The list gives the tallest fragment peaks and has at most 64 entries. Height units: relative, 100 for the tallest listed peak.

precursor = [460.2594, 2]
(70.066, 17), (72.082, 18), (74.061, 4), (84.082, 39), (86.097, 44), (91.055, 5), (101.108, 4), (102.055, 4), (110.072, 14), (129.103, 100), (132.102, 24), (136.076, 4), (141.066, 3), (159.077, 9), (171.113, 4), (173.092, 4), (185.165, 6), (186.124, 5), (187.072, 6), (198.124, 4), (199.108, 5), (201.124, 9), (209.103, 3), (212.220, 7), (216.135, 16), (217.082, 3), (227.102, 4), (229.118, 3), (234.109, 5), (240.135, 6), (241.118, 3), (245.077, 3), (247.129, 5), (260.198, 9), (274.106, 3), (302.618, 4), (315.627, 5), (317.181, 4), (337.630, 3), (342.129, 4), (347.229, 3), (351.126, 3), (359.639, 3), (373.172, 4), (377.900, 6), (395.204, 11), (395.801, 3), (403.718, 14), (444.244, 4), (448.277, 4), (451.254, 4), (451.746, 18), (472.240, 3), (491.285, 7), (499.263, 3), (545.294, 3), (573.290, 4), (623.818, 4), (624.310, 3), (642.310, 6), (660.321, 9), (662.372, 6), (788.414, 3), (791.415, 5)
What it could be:
  KEDVTSKL, 0.99
Formula: C39H70N10O15; Matched intensity: 42%; Bonds covered: 7 of 7; From protein: Anillin (ANLN, Q9NQW6); Location: 696-703; Species: Homo sapiens; Measured neutral mass: 918.504 Da; Order not shown by the fragments: none
Assignments: 72.082 [imm(V)], 74.061 [imm(T)], 84.082 [imm(K-17)], 86.097 [imm(L/I)], 101.108 [a1], 102.055 [imm(E)], 132.102 [y1], 240.135 [b2-18], 241.118 [b2-17], 260.198 [y2], 317.181 [int TSK], 347.229 [y3], 373.172 [b3], 444.244 [a4], 448.277 [y4], 451.254 [parent-18(2+)], 451.746 [parent-17(2+)], 472.240 [b4], 545.294 [a5], 573.290 [b5], 642.310 [b6-18], 660.321 [b6], 662.372 [y6], 788.414 [b7], 791.415 [y7]

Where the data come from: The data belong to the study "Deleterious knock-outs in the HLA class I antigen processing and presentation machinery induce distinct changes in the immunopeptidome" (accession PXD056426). The sample material stems from Homo sapiens. The samples were not digested with a protease. For these measurements the instrument was Q Exactive HF and fragmentation was done by HCD.